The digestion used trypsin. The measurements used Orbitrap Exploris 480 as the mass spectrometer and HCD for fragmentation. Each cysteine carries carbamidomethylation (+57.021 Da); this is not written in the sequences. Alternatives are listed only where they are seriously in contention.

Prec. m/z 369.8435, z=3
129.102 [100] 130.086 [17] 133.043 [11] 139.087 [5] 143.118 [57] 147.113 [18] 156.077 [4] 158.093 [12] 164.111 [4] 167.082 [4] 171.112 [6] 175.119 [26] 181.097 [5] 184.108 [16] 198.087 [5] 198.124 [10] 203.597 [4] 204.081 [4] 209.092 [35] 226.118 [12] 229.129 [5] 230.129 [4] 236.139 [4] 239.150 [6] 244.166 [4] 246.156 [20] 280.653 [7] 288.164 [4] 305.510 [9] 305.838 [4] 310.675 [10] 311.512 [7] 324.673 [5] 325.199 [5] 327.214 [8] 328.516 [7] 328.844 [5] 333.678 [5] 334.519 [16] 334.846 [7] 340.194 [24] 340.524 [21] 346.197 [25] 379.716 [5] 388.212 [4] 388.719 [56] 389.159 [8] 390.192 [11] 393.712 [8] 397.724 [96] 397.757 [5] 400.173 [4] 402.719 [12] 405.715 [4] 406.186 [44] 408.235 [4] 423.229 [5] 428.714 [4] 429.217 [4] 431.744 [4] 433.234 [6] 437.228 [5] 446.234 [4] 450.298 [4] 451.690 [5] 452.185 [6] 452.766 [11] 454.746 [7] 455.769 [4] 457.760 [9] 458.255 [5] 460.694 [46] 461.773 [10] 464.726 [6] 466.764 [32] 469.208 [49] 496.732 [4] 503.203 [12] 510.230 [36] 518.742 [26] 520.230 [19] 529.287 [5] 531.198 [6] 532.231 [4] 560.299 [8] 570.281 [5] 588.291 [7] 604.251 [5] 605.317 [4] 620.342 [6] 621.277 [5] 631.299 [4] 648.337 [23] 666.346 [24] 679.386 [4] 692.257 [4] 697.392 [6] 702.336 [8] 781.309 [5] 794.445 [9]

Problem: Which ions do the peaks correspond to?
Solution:
* 175.119 = y1
* 246.156 = y2
* 406.186 = y3
* 203.597 = y3++
* 520.230 = y4
* 621.277 = y5
* 781.309 = y6
* 469.208 = y7++
* 518.742 = y8++
* 171.112 = b2
* 327.214 = b3
* 164.111 = b3++
* 588.291 = b5
* 702.336 = b6
* 158.093 = y1-NH3
* 229.129 = y2-NH3
* 389.159 = y3-NH3
* 503.203 = y4-NH3
* 604.251 = y5-NH3
* 460.694 = y7-NH3++
* 510.230 = y8-NH3++
* 570.281 = b5-H2O
* 143.118 = a2
* 560.299 = a5
* 532.231 = int RCTN
* 133.043 = C(cam) immonium

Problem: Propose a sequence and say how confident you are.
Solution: AVRCTNCAR - 99%

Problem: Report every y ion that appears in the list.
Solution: y1, y2, y3, y4, y5, y6, y7 and y8.